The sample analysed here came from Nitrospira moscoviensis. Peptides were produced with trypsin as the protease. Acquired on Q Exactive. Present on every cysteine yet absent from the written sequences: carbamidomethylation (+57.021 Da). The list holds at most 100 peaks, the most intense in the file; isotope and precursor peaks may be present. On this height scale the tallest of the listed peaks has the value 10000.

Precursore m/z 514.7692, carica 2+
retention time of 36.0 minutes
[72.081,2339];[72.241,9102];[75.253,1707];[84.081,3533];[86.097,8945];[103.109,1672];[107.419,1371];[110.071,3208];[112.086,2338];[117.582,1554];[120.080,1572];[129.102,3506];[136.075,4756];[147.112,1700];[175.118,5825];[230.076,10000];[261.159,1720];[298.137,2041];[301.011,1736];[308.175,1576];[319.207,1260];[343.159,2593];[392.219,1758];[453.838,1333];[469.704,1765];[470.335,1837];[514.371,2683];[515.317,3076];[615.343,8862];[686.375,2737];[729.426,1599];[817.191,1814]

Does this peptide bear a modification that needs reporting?
No, none to report.

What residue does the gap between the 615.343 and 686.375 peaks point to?
Gap: 71.032 | Match: alanine (A) | Residue mass: 71.037

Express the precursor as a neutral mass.
The m/z less the proton mass (1.00728), all multiplied by 2, is 1027.524 Da.

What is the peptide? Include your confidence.
DNLAPLTER
How sure: near certain, 99%
Could also be: none

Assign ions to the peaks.
175.118 → y1
615.343 → y5
308.175 → y5²⁺
686.375 → y6
230.076 → b2
343.159 → b3
86.097 → L/I immonium
112.086 → R-NH3 immonium

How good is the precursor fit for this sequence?
With a calculated m/z of 514.7722, the error comes to -5.8 ppm.